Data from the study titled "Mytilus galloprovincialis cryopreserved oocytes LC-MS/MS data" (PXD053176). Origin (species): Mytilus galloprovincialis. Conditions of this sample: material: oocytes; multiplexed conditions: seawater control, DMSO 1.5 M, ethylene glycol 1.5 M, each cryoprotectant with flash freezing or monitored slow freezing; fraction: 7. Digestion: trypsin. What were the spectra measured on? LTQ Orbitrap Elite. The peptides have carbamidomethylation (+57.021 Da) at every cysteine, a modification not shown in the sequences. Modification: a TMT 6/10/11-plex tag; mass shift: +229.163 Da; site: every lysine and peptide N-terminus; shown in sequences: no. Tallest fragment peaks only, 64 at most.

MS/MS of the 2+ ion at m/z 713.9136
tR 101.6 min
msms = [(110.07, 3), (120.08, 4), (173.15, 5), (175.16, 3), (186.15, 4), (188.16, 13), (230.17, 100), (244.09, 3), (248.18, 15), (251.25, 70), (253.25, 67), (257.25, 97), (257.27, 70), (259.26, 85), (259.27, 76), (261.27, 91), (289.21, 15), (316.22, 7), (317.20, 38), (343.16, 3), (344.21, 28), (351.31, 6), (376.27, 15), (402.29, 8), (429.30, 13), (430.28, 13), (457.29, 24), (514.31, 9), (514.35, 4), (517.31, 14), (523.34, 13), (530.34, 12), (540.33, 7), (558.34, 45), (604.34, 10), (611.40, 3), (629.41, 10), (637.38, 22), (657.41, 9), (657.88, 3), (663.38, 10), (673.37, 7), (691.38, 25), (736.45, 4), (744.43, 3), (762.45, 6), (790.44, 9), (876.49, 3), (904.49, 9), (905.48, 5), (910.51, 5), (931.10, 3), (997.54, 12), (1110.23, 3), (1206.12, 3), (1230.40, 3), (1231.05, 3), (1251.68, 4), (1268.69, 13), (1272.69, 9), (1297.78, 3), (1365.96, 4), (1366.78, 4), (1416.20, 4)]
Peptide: SISSSVNFK, probability 0.99
Chemical formula: C58[13C]8H109N13[15N]2O19; Theoretical neutral mass: 1425.8233 Da; Mass error: -7.5 ppm; Bond coverage: 8 of 8; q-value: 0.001; Neutral mass: 1425.813 Da; Order not fixed by the main ion series: none
Peak annotations: [(120.08, "F immonium"), (230.17, "whole tag"), (289.21, "a1+"), (317.20, "b1+"), (376.27, "y1+"), (402.29, "a2+"), (430.28, "b2+"), (517.31, "b3+"), (523.34, "y2+"), (604.34, "b4+"), (637.38, "y3+"), (663.38, "a5+"), (673.37, "b5-H2O+"), (691.38, "b5+"), (736.45, "y4+"), (762.45, "a6+"), (790.44, "b6+"), (904.49, "b7+"), (910.51, "y6+"), (997.54, "y7+")]